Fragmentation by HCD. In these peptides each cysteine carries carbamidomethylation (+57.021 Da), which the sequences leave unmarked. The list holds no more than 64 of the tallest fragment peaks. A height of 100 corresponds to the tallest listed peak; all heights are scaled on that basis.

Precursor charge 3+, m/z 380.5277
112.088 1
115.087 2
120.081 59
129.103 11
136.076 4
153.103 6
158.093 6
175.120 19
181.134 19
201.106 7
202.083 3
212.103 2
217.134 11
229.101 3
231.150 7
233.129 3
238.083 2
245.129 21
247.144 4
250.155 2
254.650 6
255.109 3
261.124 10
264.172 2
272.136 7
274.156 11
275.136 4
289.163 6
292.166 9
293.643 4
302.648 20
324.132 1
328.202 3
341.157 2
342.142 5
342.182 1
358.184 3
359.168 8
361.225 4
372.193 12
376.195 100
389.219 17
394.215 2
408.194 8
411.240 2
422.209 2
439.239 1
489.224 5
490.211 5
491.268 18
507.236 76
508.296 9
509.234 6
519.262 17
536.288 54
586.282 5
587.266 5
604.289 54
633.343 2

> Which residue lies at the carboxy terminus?
Arginine (R)

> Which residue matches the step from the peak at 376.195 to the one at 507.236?
Peak-to-peak difference 131.041; matches methionine (M), residue mass 131.040.

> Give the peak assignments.
112.088 [immonium R-NH3], 120.081 [immonium F], 136.076 [immonium Y], 158.093 [y_1-NH3], 175.120 [y_1], 201.106 [internal-PM-CO], 202.083 [internal-SN], 217.134 [internal-PF-CO], 229.101 [internal-PM], 233.129 [internal-YP-CO], 245.129 [internal-PF], 261.124 [internal-YP], 264.172 [a_2], 272.136 [y_2-NH3], 274.156 [b_2-H2O], 275.136 [b_2-NH3], 289.163 [y_2], 292.166 [b_2], 293.643 [y_5-H2O^2], 302.648 [y_5^2], 342.182 [internal-PFP], 358.184 [y_3-H2O], 359.168 [y_3-NH3], 361.225 [a_3], 372.193 [b_3-NH3], 376.195 [y_3], 389.219 [b_3], 408.194 [internal-YPF], 489.224 [y_4-H2O], 490.211 [y_4-NH3], 507.236 [y_4], 508.296 [a_4], 519.262 [b_4-NH3], 536.288 [b_4], 586.282 [y_5-H2O], 587.266 [y_5-NH3], 604.289 [y_5], 633.343 [b_5]

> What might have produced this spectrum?
KYPFPMSNR
Probability: 99%

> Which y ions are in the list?
y1, y2, y3, y4 and y5.

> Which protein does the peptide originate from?
Phosphatidylcholine transfer protein (PCTP, Q9UKL6), residues 104 to 112.

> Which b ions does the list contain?
b2, b3, b4 and b5.